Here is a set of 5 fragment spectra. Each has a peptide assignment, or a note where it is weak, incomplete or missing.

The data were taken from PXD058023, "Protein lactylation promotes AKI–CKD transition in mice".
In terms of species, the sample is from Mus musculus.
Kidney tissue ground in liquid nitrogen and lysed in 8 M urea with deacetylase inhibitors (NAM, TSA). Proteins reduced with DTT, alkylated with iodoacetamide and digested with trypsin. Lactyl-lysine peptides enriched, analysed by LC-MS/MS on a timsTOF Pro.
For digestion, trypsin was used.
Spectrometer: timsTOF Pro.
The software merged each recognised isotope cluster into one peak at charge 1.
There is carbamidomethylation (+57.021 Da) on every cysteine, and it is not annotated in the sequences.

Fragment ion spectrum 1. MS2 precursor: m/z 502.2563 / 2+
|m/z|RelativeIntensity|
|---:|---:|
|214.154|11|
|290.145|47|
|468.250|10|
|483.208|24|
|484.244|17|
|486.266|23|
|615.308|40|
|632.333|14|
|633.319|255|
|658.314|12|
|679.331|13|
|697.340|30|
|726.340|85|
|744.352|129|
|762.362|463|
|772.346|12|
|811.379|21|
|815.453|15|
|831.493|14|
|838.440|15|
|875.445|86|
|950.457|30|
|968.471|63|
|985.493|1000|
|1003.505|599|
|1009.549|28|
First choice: QLEEK[+86.0368]DR (confidence 90%)
Modified residues: hydroxyisobutyrylation on K5
Peak labels: {"a2": 214.154, "y2": 290.145, "b4-NH3": 483.208, "y3-H2O": 486.266, "y4-H2O": 615.308, "y4": 633.319, "b5-NH3": 697.340, "y5-H2O": 744.352, "y5": 762.362, "b6-H2O": 811.379, "y6": 875.445, "precursor": 1003.505}

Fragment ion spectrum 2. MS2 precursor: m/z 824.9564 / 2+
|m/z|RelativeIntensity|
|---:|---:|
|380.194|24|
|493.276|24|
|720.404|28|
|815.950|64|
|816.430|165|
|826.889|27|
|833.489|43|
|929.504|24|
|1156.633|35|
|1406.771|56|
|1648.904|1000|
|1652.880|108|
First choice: ELHINLIPSK[+86.0368]QDR (confidence 35%)
Peak labels: {"b3": 380.194, "b4": 493.276, "b6": 720.404, "precursor-H2O^2": 815.950, "y6": 816.430, "b7": 833.489, "y7": 929.504, "y9": 1156.633, "y11": 1406.771, "precursor": 1648.904}

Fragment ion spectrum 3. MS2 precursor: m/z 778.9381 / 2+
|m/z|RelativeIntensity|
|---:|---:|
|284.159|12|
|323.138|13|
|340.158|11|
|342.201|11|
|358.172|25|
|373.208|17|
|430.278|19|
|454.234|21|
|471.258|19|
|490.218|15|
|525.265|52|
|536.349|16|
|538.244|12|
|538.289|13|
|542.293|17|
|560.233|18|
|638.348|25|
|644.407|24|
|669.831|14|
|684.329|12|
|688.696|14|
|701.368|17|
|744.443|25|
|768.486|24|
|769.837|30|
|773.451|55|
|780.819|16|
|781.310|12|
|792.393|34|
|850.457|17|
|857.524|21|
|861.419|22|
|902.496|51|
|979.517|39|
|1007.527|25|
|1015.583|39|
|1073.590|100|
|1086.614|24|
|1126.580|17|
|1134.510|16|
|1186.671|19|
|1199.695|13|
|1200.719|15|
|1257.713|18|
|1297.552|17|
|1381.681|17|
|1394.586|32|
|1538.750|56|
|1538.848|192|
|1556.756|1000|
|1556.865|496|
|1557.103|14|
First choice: QTQLALEEK[+86.0368]AALR (confidence 40%)
Peak labels: {"b3-H2O": 340.158, "b3": 358.172, "y4": 430.278, "b4-NH3": 454.234, "b4": 471.258, "b5-NH3": 525.265, "b5": 542.293, "b6-NH3": 638.348, "y5": 644.407, "y6": 773.451, "y7": 902.496, "y8": 1015.583, "y9": 1086.614, "y10": 1199.695, "precursor": 1556.865}

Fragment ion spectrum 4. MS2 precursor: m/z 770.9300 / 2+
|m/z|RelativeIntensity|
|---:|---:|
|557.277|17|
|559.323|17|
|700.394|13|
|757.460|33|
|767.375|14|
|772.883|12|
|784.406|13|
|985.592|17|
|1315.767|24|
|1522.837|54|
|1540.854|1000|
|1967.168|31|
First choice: PNMK[+86.0368]NIVVVEGVR (confidence 40%)
Peak labels: {"b4": 557.277, "y5": 559.323, "y7": 757.460, "b6-NH3": 767.375, "b6": 784.406, "precursor": 1540.854}

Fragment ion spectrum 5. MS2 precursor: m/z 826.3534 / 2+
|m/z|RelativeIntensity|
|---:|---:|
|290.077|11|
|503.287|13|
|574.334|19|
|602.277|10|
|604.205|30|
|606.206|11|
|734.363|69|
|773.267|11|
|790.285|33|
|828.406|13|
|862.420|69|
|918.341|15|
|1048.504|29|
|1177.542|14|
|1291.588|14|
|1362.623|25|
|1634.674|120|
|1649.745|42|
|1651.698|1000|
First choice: CEANEWQCANK[+86.0368]R (confidence 85%)
Modified residues: hydroxyisobutyrylation on K11 | Taxon: Mus musculus
Peak labels: {"b2": 290.077, "y4": 574.334, "b5": 604.205, "y5": 734.363, "b6": 790.285, "y6": 862.420, "b7": 918.341, "y7": 1048.504, "y8": 1177.542, "y9": 1291.588, "y10": 1362.623, "precursor": 1651.698}